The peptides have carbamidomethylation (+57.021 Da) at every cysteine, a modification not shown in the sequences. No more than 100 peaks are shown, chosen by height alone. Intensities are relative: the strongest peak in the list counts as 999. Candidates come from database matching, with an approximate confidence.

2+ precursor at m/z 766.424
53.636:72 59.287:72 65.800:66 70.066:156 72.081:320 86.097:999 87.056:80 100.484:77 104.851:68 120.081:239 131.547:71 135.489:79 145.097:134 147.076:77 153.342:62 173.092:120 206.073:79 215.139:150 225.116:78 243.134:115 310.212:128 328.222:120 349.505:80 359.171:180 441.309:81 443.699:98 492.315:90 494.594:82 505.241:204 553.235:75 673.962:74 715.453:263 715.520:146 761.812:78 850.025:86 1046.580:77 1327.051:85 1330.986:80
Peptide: LTLLSLVEGTPFNAG
Match confidence: leaning
Fragment ions:
Imm-L/I: 86.097
Imm-V: 72.081
Imm-F: 120.081
y5+: 505.241
int(PFN): 359.171
Imm-P: 70.066
b2+: 215.139
b3-H2O+: 310.212
b3+: 328.222
b4+: 441.309
Imm-N: 87.056
y2+: 147.076

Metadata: Material from Cryptococcus neoformans VNI was analysed. Experimental condition: strain: clinical isolate 2807 (VNI); material: cytoplasmic protein extract of yeast cells; medium: minimal medium. The protein sample was treated with trypsin for digestion. Spectra from Q Exactive HF.